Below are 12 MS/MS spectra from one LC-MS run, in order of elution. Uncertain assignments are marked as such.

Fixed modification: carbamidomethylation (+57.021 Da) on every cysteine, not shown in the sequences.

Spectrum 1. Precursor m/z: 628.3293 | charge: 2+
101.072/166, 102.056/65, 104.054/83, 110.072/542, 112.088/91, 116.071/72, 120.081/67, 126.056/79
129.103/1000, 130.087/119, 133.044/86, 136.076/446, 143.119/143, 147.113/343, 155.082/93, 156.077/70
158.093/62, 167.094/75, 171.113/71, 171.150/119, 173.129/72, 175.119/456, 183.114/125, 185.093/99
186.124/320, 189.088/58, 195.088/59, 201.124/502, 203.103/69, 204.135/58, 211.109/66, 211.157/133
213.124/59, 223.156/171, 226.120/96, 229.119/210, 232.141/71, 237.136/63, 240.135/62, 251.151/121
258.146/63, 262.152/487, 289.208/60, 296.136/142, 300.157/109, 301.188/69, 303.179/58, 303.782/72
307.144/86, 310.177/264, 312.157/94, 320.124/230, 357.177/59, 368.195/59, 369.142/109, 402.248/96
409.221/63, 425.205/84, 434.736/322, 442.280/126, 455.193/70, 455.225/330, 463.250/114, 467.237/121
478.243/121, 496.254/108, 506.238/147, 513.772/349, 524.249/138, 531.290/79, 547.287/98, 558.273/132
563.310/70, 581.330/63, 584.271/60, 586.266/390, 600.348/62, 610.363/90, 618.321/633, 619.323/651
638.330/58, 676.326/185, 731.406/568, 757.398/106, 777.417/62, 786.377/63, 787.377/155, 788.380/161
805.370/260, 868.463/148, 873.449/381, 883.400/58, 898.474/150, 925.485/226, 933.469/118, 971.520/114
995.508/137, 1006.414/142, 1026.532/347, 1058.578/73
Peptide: EVTGHLSEVQR picked at isotope +1
Conf.: 99%
Order taken from the database: none
Peak annotations: {"y1": 175.119, "y2": 303.179, "y3": 402.248, "y4": 531.290, "y5": 618.321, "y6": 731.406, "y7": 868.463, "y7++": 434.736, "y8": 925.485, "y8++": 463.250, "y9": 1026.532, "y9++": 513.772, "y10++": 563.310, "b2": 229.119, "b5": 524.249, "y1-NH3": 158.093, "b2-H2O": 211.109, "b3-H2O": 312.157, "b5-H2O": 506.238, "a1": 102.056, "a2": 201.124, "a5": 496.254, "int. VTG-H2O": 240.135, "int. VTG": 258.146, "int. TGH": 296.136, "int. EVQ": 357.177, "int. TGHL": 409.221, "immonium Q": 101.072, "immonium H": 110.072, "immonium R-NH3": 112.088, "y5 isotope": 619.323}

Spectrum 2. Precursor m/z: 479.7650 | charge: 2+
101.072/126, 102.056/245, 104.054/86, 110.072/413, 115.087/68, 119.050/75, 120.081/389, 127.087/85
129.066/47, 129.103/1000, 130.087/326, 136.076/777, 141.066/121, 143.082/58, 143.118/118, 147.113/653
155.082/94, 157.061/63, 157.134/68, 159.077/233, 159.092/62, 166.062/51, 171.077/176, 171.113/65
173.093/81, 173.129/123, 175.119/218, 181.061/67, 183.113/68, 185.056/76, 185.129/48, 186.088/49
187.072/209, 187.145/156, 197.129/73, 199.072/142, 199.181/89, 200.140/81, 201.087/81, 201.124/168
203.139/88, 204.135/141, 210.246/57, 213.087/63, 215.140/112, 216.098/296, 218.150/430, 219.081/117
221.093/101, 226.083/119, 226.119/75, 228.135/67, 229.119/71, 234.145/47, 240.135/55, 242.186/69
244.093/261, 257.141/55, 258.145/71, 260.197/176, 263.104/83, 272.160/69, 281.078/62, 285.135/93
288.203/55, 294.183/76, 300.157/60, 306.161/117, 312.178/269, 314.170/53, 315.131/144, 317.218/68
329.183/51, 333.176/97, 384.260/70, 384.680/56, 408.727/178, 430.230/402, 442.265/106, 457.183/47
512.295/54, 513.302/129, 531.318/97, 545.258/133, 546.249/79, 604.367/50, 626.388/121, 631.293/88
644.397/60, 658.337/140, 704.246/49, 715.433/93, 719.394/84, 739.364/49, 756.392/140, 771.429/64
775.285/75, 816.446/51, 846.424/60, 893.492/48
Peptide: NEALKAEIA
Conf.: 45%
Peak annotations: {"y2": 203.139, "y5": 531.318, "y6": 644.397, "y7": 715.433, "b2": 244.093, "b3": 315.131, "b7": 756.392, "y2-H2O": 185.129, "y3-H2O": 314.170, "y5-H2O": 513.302, "y6-H2O": 626.388, "b2-H2O": 226.083, "b7-NH3": 739.364, "a2": 216.098, "immonium E": 102.056}

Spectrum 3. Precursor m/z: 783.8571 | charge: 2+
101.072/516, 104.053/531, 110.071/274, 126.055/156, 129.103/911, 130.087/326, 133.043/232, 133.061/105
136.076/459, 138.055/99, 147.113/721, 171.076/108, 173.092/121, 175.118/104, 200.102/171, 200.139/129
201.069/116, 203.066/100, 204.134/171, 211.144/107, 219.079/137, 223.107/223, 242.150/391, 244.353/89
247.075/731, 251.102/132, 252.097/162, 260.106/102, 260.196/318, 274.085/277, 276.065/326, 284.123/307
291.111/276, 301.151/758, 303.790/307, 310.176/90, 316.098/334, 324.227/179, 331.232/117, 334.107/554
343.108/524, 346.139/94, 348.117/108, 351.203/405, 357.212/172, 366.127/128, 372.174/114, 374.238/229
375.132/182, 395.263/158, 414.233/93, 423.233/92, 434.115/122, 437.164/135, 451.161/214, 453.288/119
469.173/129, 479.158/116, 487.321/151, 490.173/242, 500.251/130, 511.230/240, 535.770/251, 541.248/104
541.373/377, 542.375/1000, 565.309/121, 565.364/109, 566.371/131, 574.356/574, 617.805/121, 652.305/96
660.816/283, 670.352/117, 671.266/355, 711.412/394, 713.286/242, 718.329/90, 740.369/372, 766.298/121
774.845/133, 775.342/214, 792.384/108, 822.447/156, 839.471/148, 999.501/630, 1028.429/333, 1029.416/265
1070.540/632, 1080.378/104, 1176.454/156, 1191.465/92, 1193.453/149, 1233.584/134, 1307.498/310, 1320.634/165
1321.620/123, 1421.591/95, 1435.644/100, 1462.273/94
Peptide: MDSYACQHSLNIK
Conf.: 99%
Error: +1.9 ppm; Peptide ends: one end was not made by the enzyme; Order taken from the database: none
Peak annotations: {"y1": 147.113, "y2": 260.196, "y3": 374.238, "y4": 487.321, "y5": 574.356, "y6": 711.412, "y7": 839.471, "y8": 999.501, "y8++": 500.251, "y9": 1070.540, "y9++": 535.770, "y10": 1233.584, "y11": 1320.634, "y11++": 660.816, "y12": 1435.644, "y12++": 718.329, "b2": 247.075, "b3": 334.107, "b9": 1080.378, "b10": 1193.453, "b11": 1307.498, "y1-H2O": 129.103, "y1-NH3": 130.087, "y3-NH3": 357.212, "y7-NH3": 822.447, "y11-NH3++": 652.305, "b3-H2O": 316.098, "b4-H2O": 479.158, "b10-NH3": 1176.454, "a2": 219.079, "parent-H2O++": 774.845, "parent-NH3++": 775.342, "int. DS": 203.066, "int. SY-CO": 223.107, "int. SY": 251.102, "int. DSY-H2O": 348.117, "int. DSY": 366.127, "int. DSYA": 437.164, "immonium Q": 101.072, "immonium M": 104.053, "immonium H": 110.071, "immonium C(cam)": 133.043, "immonium Y": 136.076}

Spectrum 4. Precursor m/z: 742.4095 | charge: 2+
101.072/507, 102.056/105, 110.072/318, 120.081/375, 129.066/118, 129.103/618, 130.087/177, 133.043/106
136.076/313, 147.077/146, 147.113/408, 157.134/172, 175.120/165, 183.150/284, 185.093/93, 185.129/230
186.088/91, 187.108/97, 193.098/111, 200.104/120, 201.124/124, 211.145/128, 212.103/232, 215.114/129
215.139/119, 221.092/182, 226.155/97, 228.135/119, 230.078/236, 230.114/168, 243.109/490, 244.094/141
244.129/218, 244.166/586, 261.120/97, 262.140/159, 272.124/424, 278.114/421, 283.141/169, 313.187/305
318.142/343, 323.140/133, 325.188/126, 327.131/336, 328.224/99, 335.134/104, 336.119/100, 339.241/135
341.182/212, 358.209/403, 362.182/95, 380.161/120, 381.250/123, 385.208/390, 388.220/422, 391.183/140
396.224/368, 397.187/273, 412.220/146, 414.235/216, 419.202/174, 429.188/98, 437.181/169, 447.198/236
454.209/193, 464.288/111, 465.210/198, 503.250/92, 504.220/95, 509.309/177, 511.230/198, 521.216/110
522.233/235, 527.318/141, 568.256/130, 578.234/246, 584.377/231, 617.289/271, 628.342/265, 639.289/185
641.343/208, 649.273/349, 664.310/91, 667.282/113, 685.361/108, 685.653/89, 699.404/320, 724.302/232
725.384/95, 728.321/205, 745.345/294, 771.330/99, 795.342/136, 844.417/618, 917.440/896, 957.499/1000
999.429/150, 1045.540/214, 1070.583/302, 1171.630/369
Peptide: IAQTIIVQNN(deam)GPSK
Conf.: 90%
Lower-ranked matches: IAQTIIVQNN(deam)GSPK (prob. 5%)
Error: +0.2 ppm; Order taken from the database: I1-A2, G11-S13
Peak annotations (first sequence): {"y1": 147.113, "y4": 388.220, "y5": 503.250, "y6": 617.289, "y7": 745.345, "y8": 844.417, "y9": 957.499, "y10": 1070.583, "y11": 1171.630, "b2": 185.129, "b3": 313.187, "b4": 414.235, "b5": 527.318, "y1-H2O": 129.103, "y1-NH3": 130.087, "y7-NH3": 728.321, "y12-H2O++": 641.343, "b4-H2O": 396.224, "b5-H2O": 509.309, "a2": 157.134, "int. TII": 328.224, "immonium Q": 101.072}

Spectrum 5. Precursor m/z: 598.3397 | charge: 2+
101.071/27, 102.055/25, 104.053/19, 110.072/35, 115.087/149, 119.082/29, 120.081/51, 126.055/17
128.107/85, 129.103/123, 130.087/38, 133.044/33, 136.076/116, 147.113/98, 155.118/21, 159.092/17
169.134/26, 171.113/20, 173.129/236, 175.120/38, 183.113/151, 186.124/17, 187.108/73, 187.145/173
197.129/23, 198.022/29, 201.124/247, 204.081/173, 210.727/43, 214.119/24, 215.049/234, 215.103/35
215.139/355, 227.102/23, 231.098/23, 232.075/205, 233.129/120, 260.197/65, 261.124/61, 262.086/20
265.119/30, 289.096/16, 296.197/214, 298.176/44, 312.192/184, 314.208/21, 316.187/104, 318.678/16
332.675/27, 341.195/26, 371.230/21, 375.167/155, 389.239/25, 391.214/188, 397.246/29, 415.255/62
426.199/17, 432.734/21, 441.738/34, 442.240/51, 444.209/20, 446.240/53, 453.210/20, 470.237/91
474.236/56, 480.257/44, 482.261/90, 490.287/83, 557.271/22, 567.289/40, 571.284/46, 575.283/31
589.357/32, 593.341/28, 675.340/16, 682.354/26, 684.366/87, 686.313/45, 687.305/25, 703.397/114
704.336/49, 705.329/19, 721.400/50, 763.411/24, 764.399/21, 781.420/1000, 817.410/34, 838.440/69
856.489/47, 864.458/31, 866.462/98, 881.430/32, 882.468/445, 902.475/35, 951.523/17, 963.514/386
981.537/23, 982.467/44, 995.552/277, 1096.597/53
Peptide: VTITPSREPPV
Conf.: 99%
Error: +3.4 ppm; Peptide ends: one end was not made by the enzyme; Order taken from the database: S6-E8, P10-V11
Peak annotations: {"y2": 215.139, "y3": 312.192, "y6": 684.366, "y7": 781.420, "y7++": 391.214, "y8": 882.468, "y8++": 441.738, "y9": 995.552, "y10": 1096.597, "b2": 201.124, "b3": 314.208, "b4": 415.255, "b9": 981.537, "y2-H2O": 197.129, "y7-H2O": 763.411, "y7-NH3": 764.399, "y8-H2O": 864.458, "y8-H2O++": 432.734, "b2-H2O": 183.113, "b3-H2O": 296.197, "b4-H2O": 397.246, "a2": 173.129, "int. EP": 227.102, "int. TIT-H2O": 298.176, "int. TIT": 316.187, "int. PSR": 341.195, "int. TPSR": 442.240, "int. PSRE": 470.237, "int. REPP": 480.257, "int. PSREP": 567.289, "immonium E": 102.055}

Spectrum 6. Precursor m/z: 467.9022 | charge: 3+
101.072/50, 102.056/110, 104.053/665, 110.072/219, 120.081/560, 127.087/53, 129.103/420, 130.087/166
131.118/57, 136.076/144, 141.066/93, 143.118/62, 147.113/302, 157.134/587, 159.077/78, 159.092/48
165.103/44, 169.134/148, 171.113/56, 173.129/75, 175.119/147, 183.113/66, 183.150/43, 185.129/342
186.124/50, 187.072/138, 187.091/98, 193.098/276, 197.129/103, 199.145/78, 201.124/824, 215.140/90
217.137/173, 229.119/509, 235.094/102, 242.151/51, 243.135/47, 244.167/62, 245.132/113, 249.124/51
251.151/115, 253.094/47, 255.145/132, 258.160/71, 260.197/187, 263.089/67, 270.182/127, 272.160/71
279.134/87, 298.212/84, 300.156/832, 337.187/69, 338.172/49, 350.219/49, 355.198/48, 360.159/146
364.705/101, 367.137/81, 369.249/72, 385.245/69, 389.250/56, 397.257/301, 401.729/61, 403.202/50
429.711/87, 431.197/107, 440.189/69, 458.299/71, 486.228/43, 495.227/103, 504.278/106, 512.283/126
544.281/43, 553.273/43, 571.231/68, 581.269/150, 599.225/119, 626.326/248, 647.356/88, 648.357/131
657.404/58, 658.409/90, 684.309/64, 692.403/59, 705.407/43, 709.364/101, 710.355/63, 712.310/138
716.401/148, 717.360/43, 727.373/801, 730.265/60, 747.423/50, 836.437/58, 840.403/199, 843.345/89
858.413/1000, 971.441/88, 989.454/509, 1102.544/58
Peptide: IADLMMTNDHLK
Conf.: 99%
Error: +4.0 ppm; Peptide ends: one end was not made by the enzyme; Order taken from the database: I1-A2
Peak annotations: {"y1": 147.113, "y2": 260.197, "y3": 397.257, "y4": 512.283, "y5": 626.326, "y6": 727.373, "y7": 858.413, "y7++": 429.711, "y8": 989.454, "y8++": 495.227, "y9": 1102.544, "b2": 185.129, "b3": 300.156, "b5": 544.281, "y1-H2O": 129.103, "y1-NH3": 130.087, "y6-H2O": 709.364, "y7-H2O": 840.403, "y8-H2O": 971.441, "y8-H2O++": 486.228, "a2": 157.134, "a3": 272.160, "int. AD-CO": 159.077, "int. AD": 187.072, "int. DL-CO": 201.124, "int. LM-CO": 217.137, "int. DL": 229.119, "int. MM-CO": 235.094, "int. LM": 245.132, "int. HL": 251.151, "int. DH": 253.094, "int. MM": 263.089, "int. DLM": 360.159, "int. NDH": 367.137, "int. ADLM": 431.197, "immonium M": 104.053, "immonium H": 110.072}

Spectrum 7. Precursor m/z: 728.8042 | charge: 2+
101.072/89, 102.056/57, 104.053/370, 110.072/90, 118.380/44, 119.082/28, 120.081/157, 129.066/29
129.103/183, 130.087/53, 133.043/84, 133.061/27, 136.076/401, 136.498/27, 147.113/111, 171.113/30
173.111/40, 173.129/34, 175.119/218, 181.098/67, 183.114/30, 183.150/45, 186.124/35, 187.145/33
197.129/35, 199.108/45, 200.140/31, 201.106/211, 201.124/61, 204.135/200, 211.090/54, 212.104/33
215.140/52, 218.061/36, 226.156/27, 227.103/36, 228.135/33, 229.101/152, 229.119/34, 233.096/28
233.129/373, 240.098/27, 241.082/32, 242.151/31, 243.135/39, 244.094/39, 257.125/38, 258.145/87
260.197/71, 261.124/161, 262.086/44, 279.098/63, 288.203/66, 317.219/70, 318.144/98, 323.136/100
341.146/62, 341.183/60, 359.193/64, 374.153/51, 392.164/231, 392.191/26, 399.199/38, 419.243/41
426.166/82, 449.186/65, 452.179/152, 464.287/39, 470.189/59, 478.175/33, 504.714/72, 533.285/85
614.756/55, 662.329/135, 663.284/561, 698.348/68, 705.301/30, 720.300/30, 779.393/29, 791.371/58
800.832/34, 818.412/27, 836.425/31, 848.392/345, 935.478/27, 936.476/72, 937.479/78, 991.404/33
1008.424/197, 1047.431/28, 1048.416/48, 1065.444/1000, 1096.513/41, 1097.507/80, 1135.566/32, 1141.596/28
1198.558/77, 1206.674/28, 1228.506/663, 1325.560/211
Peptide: MPYGCGEQ(deam)NMLR
Conf.: 95%
Lower-ranked matches: MPYGCGEQN(deam)MLR (prob. 5%)
Error: -0.4 ppm; Order taken from the database: none
Peak annotations (first sequence): {"y1": 175.119, "y2": 288.203, "y3": 419.243, "y4": 533.285, "y5": 662.329, "y6": 791.371, "y7": 848.392, "y8": 1008.424, "y8++": 504.714, "y9": 1065.444, "y10": 1228.506, "y10++": 614.756, "y11": 1325.560, "y11++": 663.284, "b2": 229.101, "b3": 392.164, "b4": 449.186, "y8-NH3": 991.404, "y9-H2O": 1047.431, "y9-NH3": 1048.416, "b2-H2O": 211.090, "b3-H2O": 374.153, "a2": 201.106, "int. GC": 218.061, "int. PY-CO": 233.129, "int. Q(deam)N": 244.094, "int. PY": 261.124, "int. PYG": 318.144, "int. PYGC": 478.175, "immonium E": 102.056, "immonium M": 104.053, "immonium C(cam)": 133.043, "immonium Y": 136.076}

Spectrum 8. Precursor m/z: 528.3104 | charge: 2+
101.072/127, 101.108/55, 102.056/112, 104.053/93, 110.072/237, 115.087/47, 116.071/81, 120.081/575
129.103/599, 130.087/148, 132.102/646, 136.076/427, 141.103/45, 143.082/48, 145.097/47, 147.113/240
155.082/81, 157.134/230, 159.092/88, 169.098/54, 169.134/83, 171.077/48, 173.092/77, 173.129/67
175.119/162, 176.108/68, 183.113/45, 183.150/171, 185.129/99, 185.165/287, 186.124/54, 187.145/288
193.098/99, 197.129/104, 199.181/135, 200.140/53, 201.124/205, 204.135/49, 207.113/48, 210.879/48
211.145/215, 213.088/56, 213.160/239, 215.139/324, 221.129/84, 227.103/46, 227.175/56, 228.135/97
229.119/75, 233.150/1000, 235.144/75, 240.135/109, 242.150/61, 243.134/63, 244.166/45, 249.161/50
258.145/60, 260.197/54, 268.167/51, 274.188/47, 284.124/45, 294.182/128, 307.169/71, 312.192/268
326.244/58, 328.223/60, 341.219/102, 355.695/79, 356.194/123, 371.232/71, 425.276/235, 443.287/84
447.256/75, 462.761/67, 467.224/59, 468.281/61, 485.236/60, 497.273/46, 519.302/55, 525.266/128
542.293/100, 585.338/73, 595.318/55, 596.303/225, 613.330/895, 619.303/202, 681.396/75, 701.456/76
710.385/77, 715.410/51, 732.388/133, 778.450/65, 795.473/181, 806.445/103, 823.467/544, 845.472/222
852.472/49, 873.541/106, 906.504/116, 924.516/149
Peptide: KELGNAPLTI
Conf.: 99%
Error: +3.8 ppm; Peptide ends: one end was not made by the enzyme; Order taken from the database: K1-E2, G4-N5
Peak annotations: {"y1": 132.102, "y2": 233.150, "y4": 443.287, "b2": 258.145, "b3": 371.232, "b5": 542.293, "b6": 613.330, "b6++": 307.169, "b7": 710.385, "b7++": 355.695, "b8": 823.467, "b9": 924.516, "b9++": 462.761, "y2-H2O": 215.139, "y3-H2O": 328.223, "y4-H2O": 425.276, "b2-H2O": 240.135, "b5-NH3": 525.266, "b6-H2O": 595.318, "b6-NH3": 596.303, "b8-NH3": 806.445, "b9-H2O": 906.504, "a1": 101.108, "a6": 585.338, "a8": 795.473, "parent-H2O++": 519.302, "int. PLT-H2O": 294.182, "int. PLT": 312.192, "int. LGNA": 356.194, "immonium E": 102.056}

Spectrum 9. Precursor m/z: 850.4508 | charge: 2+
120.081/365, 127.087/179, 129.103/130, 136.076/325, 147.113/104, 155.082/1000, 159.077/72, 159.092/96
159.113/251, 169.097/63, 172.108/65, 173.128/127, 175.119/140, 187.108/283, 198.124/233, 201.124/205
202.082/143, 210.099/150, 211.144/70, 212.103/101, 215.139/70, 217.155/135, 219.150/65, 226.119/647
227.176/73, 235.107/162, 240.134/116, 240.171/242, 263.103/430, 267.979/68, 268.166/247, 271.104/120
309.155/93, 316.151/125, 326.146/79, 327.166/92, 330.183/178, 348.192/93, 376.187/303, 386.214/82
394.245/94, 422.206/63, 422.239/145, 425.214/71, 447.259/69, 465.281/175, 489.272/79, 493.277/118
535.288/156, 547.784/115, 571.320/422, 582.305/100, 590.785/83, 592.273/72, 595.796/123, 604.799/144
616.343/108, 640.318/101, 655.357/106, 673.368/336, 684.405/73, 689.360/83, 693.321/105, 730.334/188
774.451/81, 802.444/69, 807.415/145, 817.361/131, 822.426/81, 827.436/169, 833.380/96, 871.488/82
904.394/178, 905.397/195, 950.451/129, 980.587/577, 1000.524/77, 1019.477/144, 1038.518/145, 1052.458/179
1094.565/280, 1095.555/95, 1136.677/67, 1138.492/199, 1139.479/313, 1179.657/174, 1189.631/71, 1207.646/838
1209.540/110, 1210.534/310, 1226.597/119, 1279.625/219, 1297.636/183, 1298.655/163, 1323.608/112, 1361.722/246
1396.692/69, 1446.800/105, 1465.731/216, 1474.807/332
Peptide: VTFVPHEDLTSAVSVV
Conf.: 90%
Error: +2.5 ppm; Peptide ends: one end was not made by the enzyme; Order taken from the database: V1-T2, P5-L9, T10-S11
Peak annotations: {"y2": 217.155, "b2": 201.124, "b3": 348.192, "b4": 447.259, "b9": 1038.518, "b11": 1226.597, "b12": 1297.636, "b13": 1396.692, "b3-H2O": 330.183, "b11-H2O++": 604.799, "b12-H2O": 1279.625, "b12-H2O++": 640.318, "b14-H2O": 1465.731, "a2": 173.128, "immonium F": 120.081}

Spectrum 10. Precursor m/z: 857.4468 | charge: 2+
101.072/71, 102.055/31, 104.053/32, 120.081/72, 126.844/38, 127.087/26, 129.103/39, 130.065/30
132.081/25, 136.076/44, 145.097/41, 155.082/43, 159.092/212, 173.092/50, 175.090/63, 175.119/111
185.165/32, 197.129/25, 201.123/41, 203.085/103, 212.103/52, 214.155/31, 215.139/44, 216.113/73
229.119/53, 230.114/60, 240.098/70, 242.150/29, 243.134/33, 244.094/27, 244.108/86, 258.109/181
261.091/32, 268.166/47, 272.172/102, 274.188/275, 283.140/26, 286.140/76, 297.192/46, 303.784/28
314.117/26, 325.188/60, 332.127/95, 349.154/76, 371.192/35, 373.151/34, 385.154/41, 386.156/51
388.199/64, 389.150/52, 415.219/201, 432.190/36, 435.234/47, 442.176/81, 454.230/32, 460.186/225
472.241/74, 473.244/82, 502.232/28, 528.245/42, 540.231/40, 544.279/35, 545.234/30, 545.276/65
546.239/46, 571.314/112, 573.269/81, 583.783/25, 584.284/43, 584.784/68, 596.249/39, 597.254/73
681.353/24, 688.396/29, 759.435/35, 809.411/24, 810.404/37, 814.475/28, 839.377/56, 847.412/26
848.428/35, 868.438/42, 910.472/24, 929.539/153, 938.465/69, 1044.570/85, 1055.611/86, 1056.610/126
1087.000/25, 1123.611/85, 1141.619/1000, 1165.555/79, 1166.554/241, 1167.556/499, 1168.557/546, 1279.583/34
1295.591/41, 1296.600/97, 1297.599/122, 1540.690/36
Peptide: AMEQIPN(deam)GLASIVDVR
Conf.: 99%
Error: +1.4 ppm; Order taken from the database: A1-M2, G8-L9, S11-D14
Peak annotations: {"y1": 175.119, "y2": 274.188, "y6": 688.396, "y7": 759.435, "y9": 929.539, "y10": 1044.570, "y11": 1141.619, "y11++": 571.314, "b2": 203.085, "b3": 332.127, "b4": 460.186, "b5": 573.269, "y11-H2O": 1123.611, "b3-H2O": 314.117, "b4-H2O": 442.176, "a2": 175.090, "a4": 432.190, "a5": 545.276, "int. GLA": 242.150, "int. N(deam)GL": 286.140, "int. EQI": 371.192, "int. MEQ": 389.150, "int. SIVD": 415.219, "int. QIPN(deam)": 454.230, "int. MEQI": 502.232, "immonium Q": 101.072, "immonium E": 102.055, "immonium M": 104.053}

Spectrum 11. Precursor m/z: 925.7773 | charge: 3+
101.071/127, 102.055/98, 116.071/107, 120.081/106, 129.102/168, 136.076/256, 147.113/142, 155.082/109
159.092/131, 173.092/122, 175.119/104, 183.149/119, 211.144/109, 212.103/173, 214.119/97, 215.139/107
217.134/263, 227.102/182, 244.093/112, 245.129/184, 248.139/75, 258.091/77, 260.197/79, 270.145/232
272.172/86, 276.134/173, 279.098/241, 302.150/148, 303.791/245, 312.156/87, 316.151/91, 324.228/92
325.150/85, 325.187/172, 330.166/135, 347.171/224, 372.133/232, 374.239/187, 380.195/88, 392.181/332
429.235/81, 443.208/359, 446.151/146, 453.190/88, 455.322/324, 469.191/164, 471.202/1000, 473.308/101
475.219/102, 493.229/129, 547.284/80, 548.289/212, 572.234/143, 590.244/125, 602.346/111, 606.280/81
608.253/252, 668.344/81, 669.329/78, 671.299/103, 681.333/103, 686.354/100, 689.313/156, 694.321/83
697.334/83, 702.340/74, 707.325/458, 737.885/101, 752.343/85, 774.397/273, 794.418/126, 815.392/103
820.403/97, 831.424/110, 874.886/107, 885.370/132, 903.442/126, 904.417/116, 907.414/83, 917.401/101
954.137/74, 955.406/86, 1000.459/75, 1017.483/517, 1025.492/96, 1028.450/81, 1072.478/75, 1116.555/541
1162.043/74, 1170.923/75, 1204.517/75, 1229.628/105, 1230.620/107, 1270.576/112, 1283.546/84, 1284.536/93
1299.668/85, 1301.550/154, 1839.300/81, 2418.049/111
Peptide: QFAPEIEGDQEGPFIVNEGDEVNIK picked at isotope +1
Conf.: 98%
Order taken from the database: Q1-F2, P4-I6, G8-F14, G19-D20
Peak annotations: {"y1": 147.113, "y2": 260.197, "y3": 374.239, "y4": 473.308, "y5": 602.346, "y7": 774.397, "y8": 903.442, "y9": 1017.483, "y10": 1116.555, "y11": 1229.628, "b2": 276.134, "b3": 347.171, "b6": 686.354, "b7": 815.392, "y1-H2O": 129.102, "y9-NH3": 1000.459, "b6-H2O": 668.344, "b6-NH3": 669.329, "b12-H2O": 1283.546, "b12-NH3": 1284.536, "a1": 101.071, "a2": 248.139, "int. GPF": 302.150, "immonium E": 102.055, "immonium F": 120.081}

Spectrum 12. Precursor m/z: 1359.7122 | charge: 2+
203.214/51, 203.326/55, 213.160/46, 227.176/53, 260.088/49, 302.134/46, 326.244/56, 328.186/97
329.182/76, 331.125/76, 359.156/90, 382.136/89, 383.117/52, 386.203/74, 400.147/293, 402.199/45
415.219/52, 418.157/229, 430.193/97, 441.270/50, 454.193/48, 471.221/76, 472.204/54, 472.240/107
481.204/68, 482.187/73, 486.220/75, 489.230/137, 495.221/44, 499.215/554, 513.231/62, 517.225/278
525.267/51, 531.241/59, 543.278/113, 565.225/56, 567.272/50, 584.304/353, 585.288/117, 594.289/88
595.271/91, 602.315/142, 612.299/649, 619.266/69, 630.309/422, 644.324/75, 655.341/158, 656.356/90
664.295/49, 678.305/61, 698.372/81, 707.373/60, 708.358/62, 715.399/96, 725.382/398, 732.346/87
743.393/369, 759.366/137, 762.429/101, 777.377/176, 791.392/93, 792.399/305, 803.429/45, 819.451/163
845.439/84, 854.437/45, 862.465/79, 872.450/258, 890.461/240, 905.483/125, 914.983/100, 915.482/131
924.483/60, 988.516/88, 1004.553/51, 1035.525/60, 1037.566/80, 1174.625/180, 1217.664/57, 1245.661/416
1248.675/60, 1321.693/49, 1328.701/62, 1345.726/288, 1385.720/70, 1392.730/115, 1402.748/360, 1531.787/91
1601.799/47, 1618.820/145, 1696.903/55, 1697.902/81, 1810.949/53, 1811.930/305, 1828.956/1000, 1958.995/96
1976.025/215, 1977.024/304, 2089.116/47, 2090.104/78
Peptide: SAGSDVLLFPLSEGPPFVIHAPTGPVN
Conf.: 99%
Error: +1.2 ppm; Peptide ends: one end was not made by the enzyme; Order taken from the database: S1-D5, P10-L11, P16-F17, P22-T23, P25-N27
Peak annotations: {"y3": 329.182, "y4": 386.203, "y6": 584.304, "y7": 655.341, "y8": 792.399, "y9": 905.483, "y10": 1004.553, "y12": 1248.675, "y13": 1345.726, "y14": 1402.748, "y15": 1531.787, "y16": 1618.820, "y18": 1828.956, "y18++": 914.983, "y19": 1976.025, "y19++": 988.516, "y20": 2089.116, "b5": 418.157, "b6": 517.225, "b7": 630.309, "b8": 743.393, "b9": 890.461, "y6-NH3": 567.272, "y13-NH3": 1328.701, "y14-NH3": 1385.720, "y16-NH3": 1601.799, "y18-H2O": 1810.949, "y18-NH3": 1811.930, "y19-NH3": 1958.995, "b5-H2O": 400.147, "b6-H2O": 499.215, "b7-H2O": 612.299, "b8-H2O": 725.382, "b9-H2O": 872.450, "a6": 489.230, "a7": 602.315, "a8": 715.399, "a9": 862.465, "int. VL": 213.160, "int. LL": 227.176, "int. GSD": 260.088, "int. SDV": 302.134, "int. VLL": 326.244, "int. DVL": 328.186, "int. AGSD": 331.125, "int. GSDV": 359.156, "int. SDVL": 415.219, "int. DVLL": 441.270, "y18++ isotope": 915.482, "y19 isotope": 1977.024, "y20 isotope": 2090.104}

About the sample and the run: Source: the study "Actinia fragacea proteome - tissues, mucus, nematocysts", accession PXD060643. The sample originates from Actinia fragacea. Recorded for this sample: extract: SDT buffer protein extract, trypsin digest. Protease: trypsin. These are HCD spectra acquired on Q Exactive HF.